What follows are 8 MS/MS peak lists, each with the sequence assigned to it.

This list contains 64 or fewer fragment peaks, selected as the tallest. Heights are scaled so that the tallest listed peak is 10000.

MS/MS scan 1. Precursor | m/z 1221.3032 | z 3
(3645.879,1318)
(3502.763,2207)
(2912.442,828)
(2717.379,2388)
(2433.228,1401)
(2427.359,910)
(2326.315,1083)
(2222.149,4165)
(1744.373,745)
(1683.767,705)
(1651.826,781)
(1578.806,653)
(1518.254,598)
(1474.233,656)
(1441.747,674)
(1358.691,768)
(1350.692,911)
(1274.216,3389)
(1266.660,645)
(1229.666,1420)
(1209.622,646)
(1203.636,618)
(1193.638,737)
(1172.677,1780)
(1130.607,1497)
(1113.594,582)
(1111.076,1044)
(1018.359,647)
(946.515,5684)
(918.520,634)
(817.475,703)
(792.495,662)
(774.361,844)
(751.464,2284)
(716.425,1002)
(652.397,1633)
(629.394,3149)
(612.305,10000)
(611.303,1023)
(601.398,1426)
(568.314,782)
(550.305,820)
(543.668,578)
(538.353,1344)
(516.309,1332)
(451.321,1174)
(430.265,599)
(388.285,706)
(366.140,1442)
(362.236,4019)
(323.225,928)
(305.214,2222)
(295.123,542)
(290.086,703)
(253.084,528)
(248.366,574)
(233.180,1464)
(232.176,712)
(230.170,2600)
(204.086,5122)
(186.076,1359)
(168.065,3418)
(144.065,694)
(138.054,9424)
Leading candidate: [TMTpro]-GPGLSTEPSVPDAQVSTRPSQSAGNADVNSK[TMTpro] (0.99)
Formula: C141[13C]14H255N41[15N]4O56 | Species: Mus musculus | Residues the ladder does not order: P2-G3, P8-S9, P11-D12, A13-R18, P19-Q21, S22-D27
Assignments:
(3645.879,1318) <none>
(3502.763,2207) <none>
(2912.442,828) <none>
(2717.379,2388) <none>
(2433.228,1401) <y21>
(2427.359,910) <none>
(2326.315,1083) <none>
(2222.149,4165) <none>
(1744.373,745) <none>
(1683.767,705) <none>
(1651.826,781) <none>
(1578.806,653) <y13>
(1518.254,598) <none>
(1474.233,656) <none>
(1441.747,674) <b12>
(1358.691,768) <y24^2>
(1350.692,911) <none>
(1274.216,3389) <none>
(1266.660,645) <y10>
(1229.666,1420) <b10>
(1209.622,646) <none>
(1203.636,618) <none>
(1193.638,737) <none>
(1172.677,1780) <none>
(1130.607,1497) <b9>
(1113.594,582) <none>
(1111.076,1044) <y19^2>
(1018.359,647) <none>
(946.515,5684) <b7>
(918.520,634) <a7>
(817.475,703) <b6>
(792.495,662) <none>
(774.361,844) <none>
(751.464,2284) <y4>
(716.425,1002) <b5>
(652.397,1633) <y3>
(629.394,3149) <b4>
(612.305,10000) <none>
(611.303,1023) <none>
(601.398,1426) <a4>
(568.314,782) <none>
(550.305,820) <none>
(543.668,578) <none>
(538.353,1344) <y2>
(516.309,1332) <b3>
(451.321,1174) <y1>
(430.265,599) <none>
(388.285,706) <none>
(366.140,1442) <none>
(362.236,4019) <b1>
(323.225,928) <none>
(305.214,2222) <tag ion>
(295.123,542) <none>
(290.086,703) <none>
(253.084,528) <none>
(248.366,574) <none>
(233.180,1464) <none>
(232.176,712) <none>
(230.170,2600) <none>
(204.086,5122) <none>
(186.076,1359) <none>
(168.065,3418) <none>
(144.065,694) <none>
(138.054,9424) <none>

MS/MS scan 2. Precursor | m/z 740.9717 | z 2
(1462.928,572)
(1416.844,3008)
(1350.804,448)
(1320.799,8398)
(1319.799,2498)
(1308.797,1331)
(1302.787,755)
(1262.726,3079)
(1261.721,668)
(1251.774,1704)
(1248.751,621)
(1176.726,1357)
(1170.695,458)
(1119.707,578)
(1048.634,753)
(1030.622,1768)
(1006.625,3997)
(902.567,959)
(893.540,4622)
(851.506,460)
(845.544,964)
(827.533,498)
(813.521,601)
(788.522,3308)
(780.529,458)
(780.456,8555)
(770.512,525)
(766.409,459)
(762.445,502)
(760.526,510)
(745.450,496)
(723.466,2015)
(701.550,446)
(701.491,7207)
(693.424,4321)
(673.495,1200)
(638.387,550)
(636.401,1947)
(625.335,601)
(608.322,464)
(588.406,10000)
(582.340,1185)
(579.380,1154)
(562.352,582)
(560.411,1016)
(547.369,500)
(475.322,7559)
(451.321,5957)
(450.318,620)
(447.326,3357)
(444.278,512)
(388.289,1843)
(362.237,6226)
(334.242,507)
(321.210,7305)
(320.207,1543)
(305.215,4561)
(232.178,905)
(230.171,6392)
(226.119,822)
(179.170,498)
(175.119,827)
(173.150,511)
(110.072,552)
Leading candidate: [TMTpro]-GILLSGGQK[TMTpro] (0.99)
Formula: C54[13C]14H119N13[15N]4O18 | Species: Mus musculus | Residues the ladder does not order: none
Assignments:
(1462.928,572) <none>
(1416.844,3008) <none>
(1350.804,448) <none>
(1320.799,8398) <none>
(1319.799,2498) <none>
(1308.797,1331) <none>
(1302.787,755) <none>
(1262.726,3079) <none>
(1261.721,668) <none>
(1251.774,1704) <none>
(1248.751,621) <none>
(1176.726,1357) <none>
(1170.695,458) <none>
(1119.707,578) <y8>
(1048.634,753) <none>
(1030.622,1768) <b8>
(1006.625,3997) <y7>
(902.567,959) <b7>
(893.540,4622) <y6>
(851.506,460) <none>
(845.544,964) <b6>
(827.533,498) <b6-H2O>
(813.521,601) <none>
(788.522,3308) <b5>
(780.529,458) <none>
(780.456,8555) <y5>
(770.512,525) <b5-H2O>
(766.409,459) <none>
(762.445,502) <y5-H2O>
(760.526,510) <a5>
(745.450,496) <none>
(723.466,2015) <none>
(701.550,446) <none>
(701.491,7207) <b4>
(693.424,4321) <y4>
(673.495,1200) <a4>
(638.387,550) <none>
(636.401,1947) <y3>
(625.335,601) <none>
(608.322,464) <none>
(588.406,10000) <b3>
(582.340,1185) <none>
(579.380,1154) <y2>
(562.352,582) <y2-NH3>
(560.411,1016) <a3>
(547.369,500) <none>
(475.322,7559) <b2>
(451.321,5957) <y1>
(450.318,620) <none>
(447.326,3357) <a2>
(444.278,512) <none>
(388.289,1843) <none>
(362.237,6226) <b1>
(334.242,507) <a1>
(321.210,7305) <none>
(320.207,1543) <none>
(305.215,4561) <tag ion>
(232.178,905) <none>
(230.171,6392) <none>
(226.119,822) <none>
(179.170,498) <none>
(175.119,827) <none>
(173.150,511) <none>
(110.072,552) <none>

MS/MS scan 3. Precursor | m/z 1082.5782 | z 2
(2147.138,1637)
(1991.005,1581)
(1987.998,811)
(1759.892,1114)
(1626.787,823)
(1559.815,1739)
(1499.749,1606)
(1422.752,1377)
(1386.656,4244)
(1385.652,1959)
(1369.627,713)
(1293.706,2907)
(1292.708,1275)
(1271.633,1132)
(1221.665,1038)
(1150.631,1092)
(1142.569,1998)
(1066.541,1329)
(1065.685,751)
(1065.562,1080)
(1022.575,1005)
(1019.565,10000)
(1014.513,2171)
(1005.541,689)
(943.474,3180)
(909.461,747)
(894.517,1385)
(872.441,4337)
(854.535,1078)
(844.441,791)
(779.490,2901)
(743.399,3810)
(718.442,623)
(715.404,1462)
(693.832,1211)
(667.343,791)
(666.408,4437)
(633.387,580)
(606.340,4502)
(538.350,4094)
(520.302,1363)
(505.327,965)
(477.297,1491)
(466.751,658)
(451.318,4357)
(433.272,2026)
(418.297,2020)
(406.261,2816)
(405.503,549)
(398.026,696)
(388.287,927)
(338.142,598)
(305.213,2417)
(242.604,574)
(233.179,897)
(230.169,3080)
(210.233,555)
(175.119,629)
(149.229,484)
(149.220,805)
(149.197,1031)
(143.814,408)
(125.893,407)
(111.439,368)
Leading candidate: [TMTpro]-TAEHEAAQQDLQSK[TMTpro] (0.99)
Formula: C79[13C]14H152N22[15N]4O32 | Species: Mus musculus | Residues the ladder does not order: none
Assignments:
(2147.138,1637) <none>
(1991.005,1581) <none>
(1987.998,811) <none>
(1759.892,1114) <none>
(1626.787,823) <b12>
(1559.815,1739) <none>
(1499.749,1606) <none>
(1422.752,1377) <none>
(1386.656,4244) <none>
(1385.652,1959) <b10>
(1369.627,713) <none>
(1293.706,2907) <none>
(1292.708,1275) <y9>
(1271.633,1132) <none>
(1221.665,1038) <y8>
(1150.631,1092) <y7>
(1142.569,1998) <b8>
(1066.541,1329) <none>
(1065.685,751) <none>
(1065.562,1080) <none>
(1022.575,1005) <y6>
(1019.565,10000) <none>
(1014.513,2171) <b7>
(1005.541,689) <y6-NH3>
(943.474,3180) <b6>
(909.461,747) <none>
(894.517,1385) <y5>
(872.441,4337) <b5>
(854.535,1078) <none>
(844.441,791) <a5>
(779.490,2901) <y4>
(743.399,3810) <b4>
(718.442,623) <none>
(715.404,1462) <a4>
(693.832,1211) <none>
(667.343,791) <none>
(666.408,4437) <y3>
(633.387,580) <none>
(606.340,4502) <b3>
(538.350,4094) <y2>
(520.302,1363) <none>
(505.327,965) <none>
(477.297,1491) <b2>
(466.751,658) <none>
(451.318,4357) <y1>
(433.272,2026) <none>
(418.297,2020) <none>
(406.261,2816) <b1>
(405.503,549) <none>
(398.026,696) <none>
(388.287,927) <none>
(338.142,598) <internal-AEH>
(305.213,2417) <tag ion>
(242.604,574) <none>
(233.179,897) <none>
(230.169,3080) <none>
(210.233,555) <none>
(175.119,629) <none>
(149.229,484) <none>
(149.220,805) <none>
(149.197,1031) <none>
(143.814,408) <none>
(125.893,407) <none>
(111.439,368) <none>

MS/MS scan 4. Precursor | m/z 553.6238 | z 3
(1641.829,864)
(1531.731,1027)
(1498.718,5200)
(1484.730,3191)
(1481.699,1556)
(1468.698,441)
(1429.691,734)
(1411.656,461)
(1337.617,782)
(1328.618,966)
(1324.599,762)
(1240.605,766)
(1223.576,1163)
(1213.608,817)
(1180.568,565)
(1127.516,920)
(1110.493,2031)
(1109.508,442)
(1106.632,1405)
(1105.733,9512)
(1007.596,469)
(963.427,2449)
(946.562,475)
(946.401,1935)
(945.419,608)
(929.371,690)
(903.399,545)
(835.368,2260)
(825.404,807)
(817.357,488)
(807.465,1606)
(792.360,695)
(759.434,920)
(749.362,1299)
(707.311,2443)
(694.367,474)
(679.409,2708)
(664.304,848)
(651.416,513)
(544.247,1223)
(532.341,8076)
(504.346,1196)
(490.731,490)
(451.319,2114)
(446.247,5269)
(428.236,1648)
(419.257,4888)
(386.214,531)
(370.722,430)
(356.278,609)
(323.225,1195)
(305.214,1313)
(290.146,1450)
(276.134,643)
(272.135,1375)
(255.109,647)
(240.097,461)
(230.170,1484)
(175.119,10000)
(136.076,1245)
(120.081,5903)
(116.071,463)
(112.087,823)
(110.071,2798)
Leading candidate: [TMTpro]-NLFQQYDRDR (0.99)
Formula: C66[13C]7H112N20[15N]2O22 | Species: Mus musculus | Residues the ladder does not order: Q5-D7
Assignments:
(1641.829,864) <none>
(1531.731,1027) <none>
(1498.718,5200) <none>
(1484.730,3191) <none>
(1481.699,1556) <none>
(1468.698,441) <none>
(1429.691,734) <none>
(1411.656,461) <none>
(1337.617,782) <none>
(1328.618,966) <none>
(1324.599,762) <none>
(1240.605,766) <y9>
(1223.576,1163) <y9-NH3>
(1213.608,817) <b7>
(1180.568,565) <none>
(1127.516,920) <y8>
(1110.493,2031) <y8-NH3>
(1109.508,442) <y8-H2O>
(1106.632,1405) <none>
(1105.733,9512) <none>
(1007.596,469) <none>
(963.427,2449) <y7-NH3>
(946.562,475) <none>
(946.401,1935) <none>
(945.419,608) <none>
(929.371,690) <none>
(903.399,545) <none>
(835.368,2260) <y6-NH3>
(825.404,807) <none>
(817.357,488) <none>
(807.465,1606) <b4>
(792.360,695) <none>
(759.434,920) <none>
(749.362,1299) <none>
(707.311,2443) <y5-NH3>
(694.367,474) <none>
(679.409,2708) <b3>
(664.304,848) <none>
(651.416,513) <a3>
(544.247,1223) <y4-NH3>
(532.341,8076) <b2>
(504.346,1196) <a2>
(490.731,490) <y7^2>
(451.319,2114) <none>
(446.247,5269) <y3>
(428.236,1648) <y3-H2O>
(419.257,4888) <b1>
(386.214,531) <none>
(370.722,430) <none>
(356.278,609) <none>
(323.225,1195) <none>
(305.214,1313) <tag ion>
(290.146,1450) <y2>
(276.134,643) <internal-FQ>
(272.135,1375) <y2-H2O>
(255.109,647) <none>
(240.097,461) <none>
(230.170,1484) <none>
(175.119,10000) <y1>
(136.076,1245) <imm(Y)>
(120.081,5903) <imm(F)>
(116.071,463) <none>
(112.087,823) <imm(R-NH3)>
(110.071,2798) <none>

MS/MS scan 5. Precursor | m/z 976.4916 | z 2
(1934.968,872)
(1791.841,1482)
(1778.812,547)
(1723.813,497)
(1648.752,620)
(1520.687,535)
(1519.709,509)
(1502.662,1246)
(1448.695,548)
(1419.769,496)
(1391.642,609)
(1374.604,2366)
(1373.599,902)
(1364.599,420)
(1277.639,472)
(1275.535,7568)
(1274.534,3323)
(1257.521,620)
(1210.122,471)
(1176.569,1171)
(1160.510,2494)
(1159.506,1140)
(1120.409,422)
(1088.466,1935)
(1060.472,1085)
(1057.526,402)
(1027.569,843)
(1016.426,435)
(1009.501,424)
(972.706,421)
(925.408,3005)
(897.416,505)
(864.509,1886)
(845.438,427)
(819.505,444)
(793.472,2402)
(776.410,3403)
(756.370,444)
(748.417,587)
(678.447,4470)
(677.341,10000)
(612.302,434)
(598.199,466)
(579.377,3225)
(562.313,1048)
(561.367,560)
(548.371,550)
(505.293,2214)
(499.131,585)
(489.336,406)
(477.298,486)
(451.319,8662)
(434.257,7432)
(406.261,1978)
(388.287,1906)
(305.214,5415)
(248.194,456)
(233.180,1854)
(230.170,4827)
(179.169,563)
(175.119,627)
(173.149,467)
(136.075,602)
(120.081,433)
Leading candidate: [+304.2071]-EAGDVC[+45.9877]YADVQK[+304.2071] (0.90)
Species: Mus musculus
Assignments:
(1934.968,872) <none>
(1791.841,1482) <none>
(1778.812,547) <none>
(1723.813,497) <none>
(1648.752,620) <none>
(1520.687,535) <none>
(1519.709,509) <none>
(1502.662,1246) <none>
(1448.695,548) <none>
(1419.769,496) <none>
(1391.642,609) <none>
(1374.604,2366) <none>
(1373.599,902) <b10>
(1364.599,420) <none>
(1277.639,472) <none>
(1275.535,7568) <none>
(1274.534,3323) <b9>
(1257.521,620) <none>
(1210.122,471) <none>
(1176.569,1171) <y7>
(1160.510,2494) <none>
(1159.506,1140) <b8>
(1120.409,422) <none>
(1088.466,1935) <b7>
(1060.472,1085) <a7>
(1057.526,402) <none>
(1027.569,843) <y6>
(1016.426,435) <none>
(1009.501,424) <none>
(972.706,421) <none>
(925.408,3005) <b6>
(897.416,505) <a6>
(864.509,1886) <y5>
(845.438,427) <none>
(819.505,444) <none>
(793.472,2402) <y4>
(776.410,3403) <b5>
(756.370,444) <none>
(748.417,587) <a5>
(678.447,4470) <y3>
(677.341,10000) <b4>
(612.302,434) <none>
(598.199,466) <none>
(579.377,3225) <y2>
(562.313,1048) <b3>
(561.367,560) <y2-H2O>
(548.371,550) <none>
(505.293,2214) <b2>
(499.131,585) <internal-C[+45.9877]YAD>
(489.336,406) <none>
(477.298,486) <a2>
(451.319,8662) <y1>
(434.257,7432) <b1>
(406.261,1978) <a1>
(388.287,1906) <none>
(305.214,5415) <tag ion>
(248.194,456) <none>
(233.180,1854) <none>
(230.170,4827) <none>
(179.169,563) <none>
(175.119,627) <none>
(173.149,467) <none>
(136.075,602) <imm(Y)>
(120.081,433) <none>

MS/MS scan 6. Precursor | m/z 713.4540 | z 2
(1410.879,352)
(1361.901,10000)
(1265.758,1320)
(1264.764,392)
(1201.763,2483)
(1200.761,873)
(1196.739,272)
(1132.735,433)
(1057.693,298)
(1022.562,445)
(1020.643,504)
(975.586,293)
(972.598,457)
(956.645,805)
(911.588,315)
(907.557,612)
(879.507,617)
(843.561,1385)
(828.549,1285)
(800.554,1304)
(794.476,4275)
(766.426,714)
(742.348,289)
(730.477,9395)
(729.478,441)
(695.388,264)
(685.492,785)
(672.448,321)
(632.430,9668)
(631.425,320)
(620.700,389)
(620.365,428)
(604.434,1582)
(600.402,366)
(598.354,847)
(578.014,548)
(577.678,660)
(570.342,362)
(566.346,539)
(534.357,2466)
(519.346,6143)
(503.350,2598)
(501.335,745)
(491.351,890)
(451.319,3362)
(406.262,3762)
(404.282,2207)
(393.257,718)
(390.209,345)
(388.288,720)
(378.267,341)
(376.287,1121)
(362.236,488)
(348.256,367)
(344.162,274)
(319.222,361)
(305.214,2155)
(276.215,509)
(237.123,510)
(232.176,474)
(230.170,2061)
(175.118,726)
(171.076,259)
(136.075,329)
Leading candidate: [TMTpro]-TLLPVM[Oxidation]K[TMTpro] (0.99)
Formula: C53[13C]14H118N10[15N]4O16S | Species: Mus musculus | Residues the ladder does not order: none
Assignments:
(1410.879,352) <none>
(1361.901,10000) <none>
(1265.758,1320) <none>
(1264.764,392) <none>
(1201.763,2483) <none>
(1200.761,873) <none>
(1196.739,272) <none>
(1132.735,433) <none>
(1057.693,298) <none>
(1022.562,445) <none>
(1020.643,504) <y6>
(975.586,293) <b6>
(972.598,457) <none>
(956.645,805) <y6-CH4SO>
(911.588,315) <b6-CH4SO>
(907.557,612) <y5>
(879.507,617) <none>
(843.561,1385) <y5-CH4SO>
(828.549,1285) <b5>
(800.554,1304) <a5>
(794.476,4275) <y4>
(766.426,714) <none>
(742.348,289) <none>
(730.477,9395) <y4-CH4SO>
(729.478,441) <b4>
(695.388,264) <none>
(685.492,785) <none>
(672.448,321) <none>
(632.430,9668) <b3>
(631.425,320) <none>
(620.700,389) <none>
(620.365,428) <none>
(604.434,1582) <a3>
(600.402,366) <none>
(598.354,847) <y2>
(578.014,548) <none>
(577.678,660) <none>
(570.342,362) <none>
(566.346,539) <none>
(534.357,2466) <y2-CH4SO>
(519.346,6143) <b2>
(503.350,2598) <none>
(501.335,745) <b2-H2O>
(491.351,890) <a2>
(451.319,3362) <y1>
(406.262,3762) <b1>
(404.282,2207) <none>
(393.257,718) <none>
(390.209,345) <none>
(388.288,720) <none>
(378.267,341) <a1>
(376.287,1121) <none>
(362.236,488) <none>
(348.256,367) <none>
(344.162,274) <internal-PVM[Oxidation]>
(319.222,361) <none>
(305.214,2155) <tag ion>
(276.215,509) <none>
(237.123,510) <none>
(232.176,474) <none>
(230.170,2061) <none>
(175.118,726) <none>
(171.076,259) <none>
(136.075,329) <none>

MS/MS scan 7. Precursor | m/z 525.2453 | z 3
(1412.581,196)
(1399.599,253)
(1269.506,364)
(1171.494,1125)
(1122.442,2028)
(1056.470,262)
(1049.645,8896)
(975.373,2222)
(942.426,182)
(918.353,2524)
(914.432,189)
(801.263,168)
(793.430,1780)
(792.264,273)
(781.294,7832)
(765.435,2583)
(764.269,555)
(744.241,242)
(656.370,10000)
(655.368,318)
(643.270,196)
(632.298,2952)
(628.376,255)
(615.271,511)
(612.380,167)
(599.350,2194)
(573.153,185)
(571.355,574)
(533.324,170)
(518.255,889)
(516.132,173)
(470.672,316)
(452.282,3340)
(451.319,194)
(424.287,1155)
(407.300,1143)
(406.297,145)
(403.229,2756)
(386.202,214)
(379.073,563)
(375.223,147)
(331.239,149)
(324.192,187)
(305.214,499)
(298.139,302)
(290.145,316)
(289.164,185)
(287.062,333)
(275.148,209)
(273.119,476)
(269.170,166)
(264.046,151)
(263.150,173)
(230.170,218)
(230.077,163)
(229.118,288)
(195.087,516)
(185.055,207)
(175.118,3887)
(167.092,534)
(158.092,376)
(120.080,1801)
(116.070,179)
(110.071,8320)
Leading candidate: [+304.2071]-FFGHC[+45.9877]NDLDR (0.90)
Species: Mus musculus
Assignments:
(1412.581,196) <none>
(1399.599,253) <b9>
(1269.506,364) <none>
(1171.494,1125) <b7>
(1122.442,2028) <y9>
(1056.470,262) <b6>
(1049.645,8896) <none>
(975.373,2222) <y8>
(942.426,182) <b5>
(918.353,2524) <y7>
(914.432,189) <a5>
(801.263,168) <none>
(793.430,1780) <b4>
(792.264,273) <none>
(781.294,7832) <y6>
(765.435,2583) <a4>
(764.269,555) <y6-NH3>
(744.241,242) <none>
(656.370,10000) <b3>
(655.368,318) <none>
(643.270,196) <none>
(632.298,2952) <y5>
(628.376,255) <a3>
(615.271,511) <y5-NH3>
(612.380,167) <none>
(599.350,2194) <b2>
(573.153,185) <none>
(571.355,574) <a2>
(533.324,170) <none>
(518.255,889) <y4>
(516.132,173) <internal-HC[+45.9877]ND>
(470.672,316) <none>
(452.282,3340) <b1>
(451.319,194) <none>
(424.287,1155) <a1>
(407.300,1143) <none>
(406.297,145) <none>
(403.229,2756) <y3>
(386.202,214) <y3-NH3>
(379.073,563) <internal-C[+45.9877]ND>
(375.223,147) <none>
(331.239,149) <none>
(324.192,187) <none>
(305.214,499) <tag ion>
(298.139,302) <none>
(290.145,316) <y2>
(289.164,185) <none>
(287.062,333) <internal-HC[+45.9877]>
(275.148,209) <none>
(273.119,476) <y2-NH3>
(269.170,166) <none>
(264.046,151) <internal-C[+45.9877]N>
(263.150,173) <none>
(230.170,218) <none>
(230.077,163) <internal-ND>
(229.118,288) <internal-DL>
(195.087,516) <internal-GH>
(185.055,207) <none>
(175.118,3887) <y1>
(167.092,534) <internal-GH-CO>
(158.092,376) <y1-NH3>
(120.080,1801) <imm(F)>
(116.070,179) <none>
(110.071,8320) <imm(H)>

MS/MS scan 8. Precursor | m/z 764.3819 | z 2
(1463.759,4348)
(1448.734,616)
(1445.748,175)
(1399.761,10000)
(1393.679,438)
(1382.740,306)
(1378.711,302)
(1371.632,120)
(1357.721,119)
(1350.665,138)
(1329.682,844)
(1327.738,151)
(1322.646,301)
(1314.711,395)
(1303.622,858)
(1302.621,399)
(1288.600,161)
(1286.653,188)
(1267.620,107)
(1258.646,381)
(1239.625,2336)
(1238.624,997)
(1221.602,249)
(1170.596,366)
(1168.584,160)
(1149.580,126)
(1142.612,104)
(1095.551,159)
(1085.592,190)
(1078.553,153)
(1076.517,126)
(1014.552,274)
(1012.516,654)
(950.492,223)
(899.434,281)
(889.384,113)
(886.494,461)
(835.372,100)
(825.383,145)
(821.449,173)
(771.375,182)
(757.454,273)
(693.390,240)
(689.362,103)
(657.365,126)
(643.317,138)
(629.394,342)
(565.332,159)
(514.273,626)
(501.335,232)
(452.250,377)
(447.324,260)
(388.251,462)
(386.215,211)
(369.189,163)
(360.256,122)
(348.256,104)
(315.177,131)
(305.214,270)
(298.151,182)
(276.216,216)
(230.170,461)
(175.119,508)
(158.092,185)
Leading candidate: [TMTpro]-M[Oxidation]LQQEQAGM[Oxidation]R (0.90)
Formula: C55[13C]7H107N17[15N]2O21S2 | Species: Mus musculus | Residues the ladder does not order: G8-M9
Assignments:
(1463.759,4348) <none>
(1448.734,616) <none>
(1445.748,175) <none>
(1399.761,10000) <none>
(1393.679,438) <none>
(1382.740,306) <none>
(1378.711,302) <none>
(1371.632,120) <none>
(1357.721,119) <none>
(1350.665,138) <none>
(1329.682,844) <none>
(1327.738,151) <none>
(1322.646,301) <none>
(1314.711,395) <none>
(1303.622,858) <none>
(1302.621,399) <none>
(1288.600,161) <none>
(1286.653,188) <none>
(1267.620,107) <none>
(1258.646,381) <none>
(1239.625,2336) <none>
(1238.624,997) <none>
(1221.602,249) <none>
(1170.596,366) <none>
(1168.584,160) <none>
(1149.580,126) <b7>
(1142.612,104) <b8-CH4SO>
(1095.551,159) <none>
(1085.592,190) <b7-CH4SO>
(1078.553,153) <b6>
(1076.517,126) <y9>
(1014.552,274) <b6-CH4SO>
(1012.516,654) <y9-CH4SO>
(950.492,223) <b5>
(899.434,281) <y8-CH4SO>
(889.384,113) <none>
(886.494,461) <b5-CH4SO>
(835.372,100) <y7>
(825.383,145) <none>
(821.449,173) <b4>
(771.375,182) <y7-CH4SO>
(757.454,273) <b4-CH4SO>
(693.390,240) <b3>
(689.362,103) <none>
(657.365,126) <none>
(643.317,138) <y6-CH4SO>
(629.394,342) <b3-CH4SO>
(565.332,159) <b2>
(514.273,626) <y5-CH4SO>
(501.335,232) <b2-CH4SO>
(452.250,377) <b1>
(447.324,260) <none>
(388.251,462) <none>
(386.215,211) <y4-CH4SO>
(369.189,163) <none>
(360.256,122) <none>
(348.256,104) <none>
(315.177,131) <y3-CH4SO>
(305.214,270) <tag ion>
(298.151,182) <none>
(276.216,216) <none>
(230.170,461) <none>
(175.119,508) <y1>
(158.092,185) <y1-NH3>

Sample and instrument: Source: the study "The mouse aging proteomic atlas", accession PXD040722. Sample organism: Mus musculus. Proteins were proteolysed with trypsin. Instrument | Orbitrap Fusion Lumos.